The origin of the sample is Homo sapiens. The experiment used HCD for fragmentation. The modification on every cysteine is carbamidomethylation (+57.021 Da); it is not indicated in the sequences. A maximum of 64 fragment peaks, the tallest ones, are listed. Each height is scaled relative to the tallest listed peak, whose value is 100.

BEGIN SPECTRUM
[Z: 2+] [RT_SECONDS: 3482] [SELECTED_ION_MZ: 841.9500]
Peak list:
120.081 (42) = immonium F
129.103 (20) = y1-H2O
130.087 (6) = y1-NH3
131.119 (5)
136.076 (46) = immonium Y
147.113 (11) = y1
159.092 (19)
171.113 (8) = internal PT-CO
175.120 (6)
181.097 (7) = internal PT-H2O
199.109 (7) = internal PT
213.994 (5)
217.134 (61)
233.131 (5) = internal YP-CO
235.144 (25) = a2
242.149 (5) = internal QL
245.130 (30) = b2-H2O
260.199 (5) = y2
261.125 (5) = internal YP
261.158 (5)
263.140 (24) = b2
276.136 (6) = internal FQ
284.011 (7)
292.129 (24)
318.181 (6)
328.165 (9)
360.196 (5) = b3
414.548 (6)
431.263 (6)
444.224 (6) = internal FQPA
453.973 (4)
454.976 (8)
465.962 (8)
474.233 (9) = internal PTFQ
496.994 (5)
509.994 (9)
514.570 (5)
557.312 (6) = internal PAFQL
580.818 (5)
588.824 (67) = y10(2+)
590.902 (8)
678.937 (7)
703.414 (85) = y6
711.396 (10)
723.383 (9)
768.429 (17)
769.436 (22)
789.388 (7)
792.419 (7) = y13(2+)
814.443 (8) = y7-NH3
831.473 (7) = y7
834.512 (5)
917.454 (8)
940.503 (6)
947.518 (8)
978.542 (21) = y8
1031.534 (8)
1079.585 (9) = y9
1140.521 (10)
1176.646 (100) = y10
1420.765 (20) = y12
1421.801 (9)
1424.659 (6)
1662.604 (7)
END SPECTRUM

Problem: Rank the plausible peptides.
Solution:
- VYPFPTFQPAFQLK [high, 99%]

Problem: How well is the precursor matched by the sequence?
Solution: Computed m/z 841.9507, giving -0.8 ppm error.

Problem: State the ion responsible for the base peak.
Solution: What appears at m/z 1176.646 is y10, namely the last 10 residues (PTFQPAFQLK), charge 1+.

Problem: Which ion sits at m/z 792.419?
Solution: m/z 792.419 is due to y13(2+), that is, the last 13 residues (YPFPTFQPAFQLK), charge 2+.

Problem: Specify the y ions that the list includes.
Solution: y1, y2, y6, y7, y8, y9, y10, y12 and y13.